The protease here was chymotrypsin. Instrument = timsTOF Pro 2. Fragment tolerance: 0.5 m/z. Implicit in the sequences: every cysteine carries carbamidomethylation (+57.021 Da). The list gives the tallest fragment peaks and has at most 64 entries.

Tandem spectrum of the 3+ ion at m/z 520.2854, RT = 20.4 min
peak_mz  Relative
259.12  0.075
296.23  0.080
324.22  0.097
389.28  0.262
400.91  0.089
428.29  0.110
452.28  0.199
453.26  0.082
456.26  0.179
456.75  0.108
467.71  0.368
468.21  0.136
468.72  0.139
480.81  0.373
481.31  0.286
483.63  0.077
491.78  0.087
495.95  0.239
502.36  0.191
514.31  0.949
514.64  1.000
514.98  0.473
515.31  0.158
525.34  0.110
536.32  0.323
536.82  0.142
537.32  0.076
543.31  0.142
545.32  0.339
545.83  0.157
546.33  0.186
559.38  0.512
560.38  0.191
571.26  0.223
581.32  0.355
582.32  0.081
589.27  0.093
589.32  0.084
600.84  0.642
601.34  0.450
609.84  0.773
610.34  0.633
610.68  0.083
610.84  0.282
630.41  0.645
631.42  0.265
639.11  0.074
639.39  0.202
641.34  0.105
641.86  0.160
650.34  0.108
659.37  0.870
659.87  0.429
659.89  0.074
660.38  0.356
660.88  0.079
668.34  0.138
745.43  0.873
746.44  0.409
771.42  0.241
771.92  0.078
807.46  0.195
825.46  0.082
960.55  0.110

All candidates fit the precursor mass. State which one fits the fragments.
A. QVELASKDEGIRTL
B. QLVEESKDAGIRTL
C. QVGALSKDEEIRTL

B - QLVEESKDAGIRTL. In terms of matched b and y ions, the counts are 4 for A, 10 for B and 4 for C.

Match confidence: high, 99%
Annotated peaks: 324.22 b3-NH3; 389.28 y3; 452.28 b4-H2O; 453.26 b4-H2O+i; 456.26 b8-H2O²⁺; 480.81 y9²⁺; 491.78 b9-H2O²⁺; 502.36 y4; 514.64 precursor-H2O³⁺; 545.32 y10²⁺; 559.38 y5; 560.38 y5+i; 581.32 b5-H2O; 582.32 b5-H2O+i; 609.84 y11²⁺; 630.41 y6; 631.42 y6+i; 659.37 y12²⁺; 668.34 b6-H2O; 745.43 y7; 746.44 y7+i; 960.55 y9